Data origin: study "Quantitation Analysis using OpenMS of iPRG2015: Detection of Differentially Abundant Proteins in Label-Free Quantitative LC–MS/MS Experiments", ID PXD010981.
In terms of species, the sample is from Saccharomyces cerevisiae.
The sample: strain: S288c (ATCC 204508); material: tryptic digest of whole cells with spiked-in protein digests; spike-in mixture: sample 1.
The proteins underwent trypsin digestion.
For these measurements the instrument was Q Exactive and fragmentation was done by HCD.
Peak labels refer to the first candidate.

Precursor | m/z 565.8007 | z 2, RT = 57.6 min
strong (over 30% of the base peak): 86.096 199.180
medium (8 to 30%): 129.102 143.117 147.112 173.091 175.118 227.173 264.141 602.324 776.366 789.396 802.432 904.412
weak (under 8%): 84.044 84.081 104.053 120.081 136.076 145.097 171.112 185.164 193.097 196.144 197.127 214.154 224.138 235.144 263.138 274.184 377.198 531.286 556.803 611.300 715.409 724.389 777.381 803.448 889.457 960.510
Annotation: y1 147.112 | y3 377.198 | y7 789.396 | y8 904.412 | b2 227.173 | y1-H2O 129.102 | a2 199.180 | prec-H2O++ 556.803 | immonium E-H2O 84.044 | immonium K-NH3 84.081 | immonium L/I 86.096
Suggested sequence: IIDPSDLTEK - probable
Modifications: none | Chemical formula: C49H83N11O19 | Error: +0.2 ppm | Explained intensity: 52% | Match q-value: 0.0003 | From protein: Guanine nucleotide-exchange factor SEC12 (SEC12, P11655) | Residues: 158-167 | Protein's organism: Saccharomyces cerevisiae | Observed mass: 1129.587 Da | Order not fixed by the main ion series: P4-L7, T8-E9